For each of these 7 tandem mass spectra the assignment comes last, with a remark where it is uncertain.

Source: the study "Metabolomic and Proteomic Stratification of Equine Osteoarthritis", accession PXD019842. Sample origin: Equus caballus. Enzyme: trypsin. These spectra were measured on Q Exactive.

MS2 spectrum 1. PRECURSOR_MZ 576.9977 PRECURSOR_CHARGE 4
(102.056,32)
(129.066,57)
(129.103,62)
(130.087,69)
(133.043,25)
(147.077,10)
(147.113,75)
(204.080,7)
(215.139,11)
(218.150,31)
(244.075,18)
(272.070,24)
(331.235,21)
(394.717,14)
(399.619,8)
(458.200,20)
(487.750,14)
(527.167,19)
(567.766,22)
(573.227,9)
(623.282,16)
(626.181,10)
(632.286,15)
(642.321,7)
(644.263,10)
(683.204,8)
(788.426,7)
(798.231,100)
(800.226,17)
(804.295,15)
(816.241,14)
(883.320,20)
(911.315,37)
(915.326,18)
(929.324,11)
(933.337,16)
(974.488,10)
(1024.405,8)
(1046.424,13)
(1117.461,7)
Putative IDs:
1. EC(+57.02)C(+57.02)H(+57.02)GDLLEC(+57.02)ADDRADLAK, 0.50
2. (+57.02)-EC(+57.02)C(+57.02)HGDLLEC(+57.02)ADDRADLAK, 0.15
3. another sequence or form, 0.35
The doubt is over which residue is modified.
What each peak is, taking the likeliest candidate: a1 = 102.056, y1-H2O = 129.103, y1-NH3 = 130.087, immonium C(cam) = 133.043, y1 = 147.113, y2 = 218.150, b2-H2O = 272.070, y3 = 331.235, y7++ = 394.717, b6-H2O++ = 399.619, internal ADDR = 458.200, y9++ = 487.750, internal C(+57.02)H(+57.02)GD = 527.167, y10++ = 567.766, y11-H2O++ = 623.282, b4-H2O = 626.181, y11++ = 632.286, b5-H2O = 683.204, y7 = 788.426, b6-H2O = 798.231, b6 = 816.241, b7-H2O = 911.315, b7 = 929.324, y9 = 974.488, b8-H2O = 1024.405

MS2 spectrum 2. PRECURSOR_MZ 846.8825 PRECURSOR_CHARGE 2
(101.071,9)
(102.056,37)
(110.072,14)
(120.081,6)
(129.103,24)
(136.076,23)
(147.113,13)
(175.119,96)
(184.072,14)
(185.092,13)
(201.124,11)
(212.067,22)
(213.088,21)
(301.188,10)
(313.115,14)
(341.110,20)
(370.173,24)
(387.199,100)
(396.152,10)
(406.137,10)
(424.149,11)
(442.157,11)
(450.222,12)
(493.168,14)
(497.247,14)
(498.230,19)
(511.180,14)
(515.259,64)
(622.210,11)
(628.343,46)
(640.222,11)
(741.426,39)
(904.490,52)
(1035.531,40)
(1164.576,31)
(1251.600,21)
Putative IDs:
1. N(-17.03)GGETSEMYLIQPDR, 0.70
2. another sequence or form, 0.30
What each peak is: immonium Q = 101.071, immonium E = 102.056, immonium Y = 136.076, y1 = 175.119, a3 = 184.072, internal PD-CO = 185.092, b3 = 212.067, internal PD = 213.088, a4 = 313.115, b4 = 341.110, y3-NH3 = 370.173, y3 = 387.199, b5-H2O = 424.149, b5 = 442.157, y4-H2O = 497.247, y4-NH3 = 498.230, b6-H2O = 511.180, y4 = 515.259, y5 = 628.343, b7-H2O = 640.222, y6 = 741.426, y7 = 904.490, y8 = 1035.531, y9 = 1164.576, y10 = 1251.600

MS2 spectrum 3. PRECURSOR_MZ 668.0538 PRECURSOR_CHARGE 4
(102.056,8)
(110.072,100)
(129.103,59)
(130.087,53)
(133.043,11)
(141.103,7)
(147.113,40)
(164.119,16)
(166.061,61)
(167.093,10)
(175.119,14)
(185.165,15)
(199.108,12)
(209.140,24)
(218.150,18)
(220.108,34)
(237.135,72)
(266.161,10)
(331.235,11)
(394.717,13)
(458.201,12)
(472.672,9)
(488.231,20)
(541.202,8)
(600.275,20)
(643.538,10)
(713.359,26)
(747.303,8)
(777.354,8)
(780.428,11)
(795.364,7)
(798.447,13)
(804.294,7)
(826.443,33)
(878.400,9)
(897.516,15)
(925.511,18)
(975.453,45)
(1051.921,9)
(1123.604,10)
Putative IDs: no confident match

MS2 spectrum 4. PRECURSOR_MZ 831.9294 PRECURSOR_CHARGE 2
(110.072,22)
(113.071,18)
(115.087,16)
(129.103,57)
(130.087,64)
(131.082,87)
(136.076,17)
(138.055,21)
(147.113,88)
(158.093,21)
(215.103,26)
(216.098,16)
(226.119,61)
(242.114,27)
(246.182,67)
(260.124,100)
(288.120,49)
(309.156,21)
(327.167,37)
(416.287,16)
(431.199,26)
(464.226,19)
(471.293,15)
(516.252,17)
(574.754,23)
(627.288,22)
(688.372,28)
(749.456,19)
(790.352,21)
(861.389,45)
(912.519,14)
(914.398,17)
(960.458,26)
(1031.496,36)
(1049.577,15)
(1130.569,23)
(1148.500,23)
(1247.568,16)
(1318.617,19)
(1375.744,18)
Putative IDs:
1. (+57.02)-TEPQTHYYAVAVVK, 0.55
2. TE(+57.02)PQTHYYAVAVVK, 0.20
3. another sequence or form, 0.25
The doubt is over which residue is modified.
What each peak is, taking the likeliest candidate: immonium H = 110.072, y1-H2O = 129.103, y1-NH3 = 130.087, a1 = 131.082, immonium Y = 136.076, y1 = 147.113, internal PQ = 226.119, y2 = 246.182, a2 = 260.124, b2 = 288.120, internal PQT-H2O = 309.156, internal PQT = 327.167, y4 = 416.287, internal PQTH = 464.226, b9++ = 574.754, internal PQTHY = 627.288, y12++ = 688.372, y7 = 749.456, internal PQTHYY = 790.352, y8 = 912.519, b7 = 914.398, y9 = 1049.577, b9 = 1148.500, b10 = 1247.568, b11 = 1318.617, y12 = 1375.744

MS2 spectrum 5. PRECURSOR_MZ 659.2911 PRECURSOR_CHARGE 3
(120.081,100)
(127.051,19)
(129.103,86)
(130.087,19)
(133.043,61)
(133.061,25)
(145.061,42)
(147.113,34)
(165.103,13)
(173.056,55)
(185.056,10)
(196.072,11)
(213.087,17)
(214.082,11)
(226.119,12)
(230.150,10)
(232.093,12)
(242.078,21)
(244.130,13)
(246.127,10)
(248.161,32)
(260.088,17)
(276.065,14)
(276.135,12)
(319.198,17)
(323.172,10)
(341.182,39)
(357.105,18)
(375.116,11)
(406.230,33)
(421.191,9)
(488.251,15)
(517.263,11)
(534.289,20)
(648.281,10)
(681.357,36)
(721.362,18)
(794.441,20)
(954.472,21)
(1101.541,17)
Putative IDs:
1. N(+0.98)GSDC(+57.02)PDKFC(+57.02)LFQSATK, 0.99
What each peak is: immonium F = 120.081, y1-H2O = 129.103, y1-NH3 = 130.087, immonium C(cam) = 133.043, a2 = 145.061, y1 = 147.113, b2 = 173.056, internal PD = 213.087, y2-H2O = 230.150, a3 = 232.093, b3-H2O = 242.078, internal DK = 244.130, y2 = 248.161, b3 = 260.088, internal DC(+57.02) = 276.065, internal FQ = 276.135, y3 = 319.198, y6++ = 341.182, b4-H2O = 357.105, b4 = 375.116, y4 = 406.230, internal FC(+57.02)L = 421.191, internal PDKF = 488.251, y5-NH3 = 517.263, y5 = 534.289, internal PDKFC(+57.02) = 648.281, y6 = 681.357, y12++ = 721.362, y7 = 794.441, y8 = 954.472, y9 = 1101.541

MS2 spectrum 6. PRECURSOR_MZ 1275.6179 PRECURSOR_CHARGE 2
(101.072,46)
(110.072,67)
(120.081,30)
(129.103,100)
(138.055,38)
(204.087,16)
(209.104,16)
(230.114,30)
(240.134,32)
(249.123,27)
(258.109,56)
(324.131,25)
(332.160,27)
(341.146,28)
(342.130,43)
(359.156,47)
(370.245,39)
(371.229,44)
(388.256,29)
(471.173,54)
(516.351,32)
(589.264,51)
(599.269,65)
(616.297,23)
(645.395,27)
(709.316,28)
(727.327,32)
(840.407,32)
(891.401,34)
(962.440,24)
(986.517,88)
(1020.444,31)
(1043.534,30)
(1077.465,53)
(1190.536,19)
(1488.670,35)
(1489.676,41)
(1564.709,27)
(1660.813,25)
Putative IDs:
1. (+57.02)-AETFTFHADIC(+57.02)TLPEDEKQIK, 0.50
2. AE(+57.02)TFTFHADIC(+57.02)TLPEDEKQIK, 0.20
3. another sequence or form, 0.30
The doubt is over which residue is modified.
What each peak is, taking the likeliest candidate: a1 = 101.072, immonium H = 110.072, immonium F = 120.081, y1-H2O = 129.103, internal HA = 209.104, a2 = 230.114, internal TF = 249.123, b2 = 258.109, internal HAD = 324.131, b3-H2O = 341.146, internal PED = 342.130, b3 = 359.156, y3-H2O = 370.245, y3-NH3 = 371.229, y3 = 388.256, internal PEDE = 471.173, y4 = 516.351, b5-H2O = 589.264, internal PEDEK = 599.269, y5 = 645.395, internal PEDEKQ = 727.327, b7 = 891.401, b8 = 962.440, y8 = 986.517, b9 = 1077.465, b13 = 1564.709

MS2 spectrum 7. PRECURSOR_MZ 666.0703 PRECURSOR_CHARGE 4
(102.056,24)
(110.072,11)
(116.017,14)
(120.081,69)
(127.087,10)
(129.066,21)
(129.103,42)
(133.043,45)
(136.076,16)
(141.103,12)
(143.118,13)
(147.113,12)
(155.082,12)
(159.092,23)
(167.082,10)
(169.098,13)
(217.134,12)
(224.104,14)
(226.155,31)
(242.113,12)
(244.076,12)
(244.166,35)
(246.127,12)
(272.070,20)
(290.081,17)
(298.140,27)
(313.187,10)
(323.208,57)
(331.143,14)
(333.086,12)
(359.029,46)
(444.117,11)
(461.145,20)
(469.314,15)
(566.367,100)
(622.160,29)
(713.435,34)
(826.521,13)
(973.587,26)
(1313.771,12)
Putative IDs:
1. EC(+57.02)N(+0.98)GC(+57.02)PAEC(+57.02)LGVGPSVFIFPPKPK, 0.90
What each peak is: a1 = 102.056, immonium F = 120.081, internal GP-CO = 127.087, y1-H2O = 129.103, immonium C(cam) = 133.043, internal PA-CO = 141.103, y1 = 147.113, internal GP = 155.082, internal PA = 169.098, internal GPS-H2O = 224.104, y2-H2O = 226.155, internal GPS = 242.113, y2 = 244.166, b2-H2O = 272.070, b2 = 290.081, internal PAE = 298.140, internal PPK = 323.208, internal C(+57.02)LG = 331.143, internal C(+57.02)N(+0.98)G = 333.086, b4-H2O = 444.117, y4 = 469.314, y5 = 566.367, b5 = 622.160, y6 = 713.435, y7 = 826.521, y8 = 973.587, y12 = 1313.771